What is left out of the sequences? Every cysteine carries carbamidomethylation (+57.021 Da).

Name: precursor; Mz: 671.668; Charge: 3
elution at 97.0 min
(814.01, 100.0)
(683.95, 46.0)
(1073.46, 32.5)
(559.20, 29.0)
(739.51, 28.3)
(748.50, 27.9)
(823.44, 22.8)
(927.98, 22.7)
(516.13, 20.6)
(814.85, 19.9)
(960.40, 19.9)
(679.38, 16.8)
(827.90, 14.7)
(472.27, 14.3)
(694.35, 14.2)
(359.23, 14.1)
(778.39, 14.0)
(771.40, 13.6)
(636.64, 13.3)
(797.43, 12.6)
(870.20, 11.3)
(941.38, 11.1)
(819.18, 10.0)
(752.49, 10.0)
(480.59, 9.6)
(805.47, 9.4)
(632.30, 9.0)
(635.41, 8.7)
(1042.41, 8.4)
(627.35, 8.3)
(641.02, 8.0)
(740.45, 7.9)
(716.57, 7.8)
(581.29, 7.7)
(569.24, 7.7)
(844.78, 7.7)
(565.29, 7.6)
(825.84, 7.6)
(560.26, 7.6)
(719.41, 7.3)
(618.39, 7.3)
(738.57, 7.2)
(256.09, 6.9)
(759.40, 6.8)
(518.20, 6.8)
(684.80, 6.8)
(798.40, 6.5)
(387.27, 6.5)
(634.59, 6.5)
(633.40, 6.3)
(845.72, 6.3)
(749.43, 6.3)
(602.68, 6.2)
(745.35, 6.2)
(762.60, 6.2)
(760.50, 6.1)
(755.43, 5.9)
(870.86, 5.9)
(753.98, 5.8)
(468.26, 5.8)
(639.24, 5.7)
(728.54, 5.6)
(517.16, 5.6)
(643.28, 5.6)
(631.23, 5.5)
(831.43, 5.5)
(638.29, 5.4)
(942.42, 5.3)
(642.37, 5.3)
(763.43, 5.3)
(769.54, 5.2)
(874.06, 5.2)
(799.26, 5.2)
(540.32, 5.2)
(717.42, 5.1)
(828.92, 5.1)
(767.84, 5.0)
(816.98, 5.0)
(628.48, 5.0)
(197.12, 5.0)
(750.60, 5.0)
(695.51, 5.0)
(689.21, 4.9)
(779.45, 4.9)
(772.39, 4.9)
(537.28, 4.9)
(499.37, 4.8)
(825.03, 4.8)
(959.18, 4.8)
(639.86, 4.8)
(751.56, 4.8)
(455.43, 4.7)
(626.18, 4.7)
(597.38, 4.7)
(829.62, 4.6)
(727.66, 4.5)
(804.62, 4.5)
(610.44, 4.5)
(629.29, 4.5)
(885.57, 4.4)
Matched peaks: y13++ at 814.01, y11++ at 683.95, y12-H2O++ at 739.51, y12++ at 748.50, y15++ at 927.98, y4 at 516.13, y5 at 679.38, a4 at 359.23, y6 at 778.39, y14++ at 870.20, y7 at 941.38, y10++ at 635.41, y8 at 1042.41, b5 at 518.20, b4 at 387.27, y4 M+1 at 517.16, y7 M+1 at 942.42, y6 M+1 at 779.45
Matches: {"ASDIMEPNLTYVYPHTR(+6.02)": 0.99}
PTMs: a heavy SILAC label on R17; Formula: C83[13C]6H135N23O28S; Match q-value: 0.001; Source protein: H(+)/Cl(-) exchange transporter 6 (CLCN6, P51797); Protein's organism: Homo sapiens; Neutral mass: 2011.982 Da

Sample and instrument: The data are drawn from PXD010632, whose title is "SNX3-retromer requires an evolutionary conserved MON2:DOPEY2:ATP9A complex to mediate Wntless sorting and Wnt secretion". The sample is from Homo sapiens. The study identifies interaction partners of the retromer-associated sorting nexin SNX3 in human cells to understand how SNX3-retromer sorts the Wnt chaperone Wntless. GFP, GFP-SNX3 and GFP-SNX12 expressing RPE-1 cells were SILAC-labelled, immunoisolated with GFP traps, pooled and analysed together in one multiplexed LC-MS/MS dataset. Sample conditions: strain: RPE-1; material: cell lysate; extract: GFP nanotrap immunoprecipitation; silac channels: GFP (light), GFP-SNX3 (medium), GFP-SNX12 (heavy). Digestion protease: trypsin. Mass spectrometer LTQ Orbitrap Velos, fragmentation CID. Fragment tolerance: 0.5 m/z.